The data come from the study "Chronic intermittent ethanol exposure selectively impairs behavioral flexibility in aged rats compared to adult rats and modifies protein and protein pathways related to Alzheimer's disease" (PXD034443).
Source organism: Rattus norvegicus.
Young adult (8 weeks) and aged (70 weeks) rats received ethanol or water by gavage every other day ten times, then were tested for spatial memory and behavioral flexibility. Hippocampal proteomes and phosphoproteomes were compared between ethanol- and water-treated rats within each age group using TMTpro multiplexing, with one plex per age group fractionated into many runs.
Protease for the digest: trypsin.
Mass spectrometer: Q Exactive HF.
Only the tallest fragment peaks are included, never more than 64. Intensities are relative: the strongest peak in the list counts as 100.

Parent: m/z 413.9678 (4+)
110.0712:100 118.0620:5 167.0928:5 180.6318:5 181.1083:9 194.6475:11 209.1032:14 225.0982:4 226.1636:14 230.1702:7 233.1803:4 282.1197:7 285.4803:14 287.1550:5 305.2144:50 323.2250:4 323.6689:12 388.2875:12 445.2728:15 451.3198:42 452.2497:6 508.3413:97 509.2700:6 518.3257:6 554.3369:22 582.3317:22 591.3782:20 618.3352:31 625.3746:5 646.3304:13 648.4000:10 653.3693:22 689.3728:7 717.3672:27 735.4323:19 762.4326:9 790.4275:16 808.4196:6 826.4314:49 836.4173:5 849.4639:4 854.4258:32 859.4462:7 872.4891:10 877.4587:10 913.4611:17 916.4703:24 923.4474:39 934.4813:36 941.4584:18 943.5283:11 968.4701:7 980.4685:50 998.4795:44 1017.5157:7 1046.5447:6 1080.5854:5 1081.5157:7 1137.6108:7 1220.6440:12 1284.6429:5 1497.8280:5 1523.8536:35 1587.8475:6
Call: [+304.2071]-M[+15.9949]GHAHSGM[+15.9949]GK[+304.2071], very high
Modified residues: a TMTpro tag on the N-terminus, oxidation on M1, oxidation on M8 and a TMTpro tag on K10
Calculated monoisotopic mass: 1651.8420 Da
Share of listed intensity explained: 80%
Protein match: Synapsin-1 (Syn1, P09951)
Annotated peaks:
mz,ion
110.0712,immonium H
181.1083,internal HA-CO
209.1032,internal HA
225.0982,internal HS
226.1636,y1++
282.1197,internal HSG
285.4803,b5+++
305.2144,whole tag
323.6689,b3++
445.2728,b2-CH4SO
451.3198,y1
452.2497,b1
508.3413,y2
509.2700,b2
582.3317,b3-CH4SO
591.3782,y3-CH4SO
618.3352,a3
646.3304,b3
648.4000,y4-CH4SO
653.3693,b4-CH4SO
689.3728,a4
717.3672,b4
735.4323,y5-CH4SO
790.4275,b5-CH4SO
826.4314,a5
836.4173,b5-H2O
854.4258,b5
872.4891,y6-CH4SO
877.4587,b6-CH4SO
913.4611,a6
923.4474,b6-H2O
934.4813,b7-CH4SO
941.4584,b6
943.5283,y7-CH4SO
980.4685,b7-H2O
998.4795,b7
1080.5854,y8-CH4SO
1081.5157,b8-CH4SO
1137.6108,y9-CH4SO